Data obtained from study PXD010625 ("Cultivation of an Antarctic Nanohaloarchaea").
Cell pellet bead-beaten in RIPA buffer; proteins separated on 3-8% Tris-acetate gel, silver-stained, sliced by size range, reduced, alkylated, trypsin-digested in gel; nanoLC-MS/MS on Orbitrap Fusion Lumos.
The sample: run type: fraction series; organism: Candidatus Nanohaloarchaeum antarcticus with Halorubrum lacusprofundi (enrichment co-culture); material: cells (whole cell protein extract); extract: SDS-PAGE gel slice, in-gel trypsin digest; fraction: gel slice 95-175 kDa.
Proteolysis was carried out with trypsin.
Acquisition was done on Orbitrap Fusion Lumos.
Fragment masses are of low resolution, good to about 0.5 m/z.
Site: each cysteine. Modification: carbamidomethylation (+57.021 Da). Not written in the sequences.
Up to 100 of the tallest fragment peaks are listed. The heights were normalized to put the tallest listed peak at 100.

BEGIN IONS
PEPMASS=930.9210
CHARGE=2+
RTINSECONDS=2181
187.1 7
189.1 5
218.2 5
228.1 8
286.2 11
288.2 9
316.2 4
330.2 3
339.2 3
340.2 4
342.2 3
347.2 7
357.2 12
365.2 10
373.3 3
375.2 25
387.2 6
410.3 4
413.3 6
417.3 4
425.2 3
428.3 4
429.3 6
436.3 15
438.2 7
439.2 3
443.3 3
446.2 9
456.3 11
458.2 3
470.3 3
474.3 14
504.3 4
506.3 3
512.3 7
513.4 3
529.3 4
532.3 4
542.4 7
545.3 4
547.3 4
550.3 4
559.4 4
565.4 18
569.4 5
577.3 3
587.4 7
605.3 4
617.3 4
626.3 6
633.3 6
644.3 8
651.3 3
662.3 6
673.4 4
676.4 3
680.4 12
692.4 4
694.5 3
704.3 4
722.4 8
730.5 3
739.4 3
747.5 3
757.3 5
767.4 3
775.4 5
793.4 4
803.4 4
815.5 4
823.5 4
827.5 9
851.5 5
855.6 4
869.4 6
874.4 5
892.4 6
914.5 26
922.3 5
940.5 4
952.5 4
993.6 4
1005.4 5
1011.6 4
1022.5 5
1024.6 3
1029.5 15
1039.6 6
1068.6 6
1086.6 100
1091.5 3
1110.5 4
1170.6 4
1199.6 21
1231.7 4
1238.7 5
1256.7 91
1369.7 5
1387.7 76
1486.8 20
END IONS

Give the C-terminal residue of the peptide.
K, that is, lysine.

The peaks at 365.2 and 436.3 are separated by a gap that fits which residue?
The separation is 71.1, consistent with alanine (A) at residue mass 71.0.

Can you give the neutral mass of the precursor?
The value is 1859.827 Da, the product of (m/z − 1.00728) and 2.

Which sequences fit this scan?
STGEVMGIGDSFDEAFAK (0.99)

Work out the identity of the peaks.
365.2 [y3]; 436.3 [y4]; 565.4 [y5]; 680.4 [y6]; 827.5 [y7]; 914.5 [y8]; 1029.5 [y9]; 1086.6 [y10]; 1199.6 [y11]; 1256.7 [y12]; 1387.7 [y13]; 1486.8 [y14]; 189.1 [b2]; 375.2 [b4]; 474.3 [b5]; 605.3 [b6]; 775.4 [b8]; 1011.6 [y9-H2O]; 1068.6 [y10-H2O]; 1238.7 [y12-H2O]; 1369.7 [y13-H2O]; 228.1 [b3-H2O]; 357.2 [b4-H2O]; 456.3 [b5-H2O]; 587.4 [b6-H2O]; 644.3 [b7-H2O]; 757.3 [b8-H2O]; 446.2 [a5]; 577.3 [a6]; 747.5 [a8]

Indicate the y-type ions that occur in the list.
y3, y4, y5, y6, y7, y8, y9, y10, y11, y12, y13 and y14.

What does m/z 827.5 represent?
m/z 827.5 represents y7, namely the last 7 residues (FDEAFAK), charge 1+.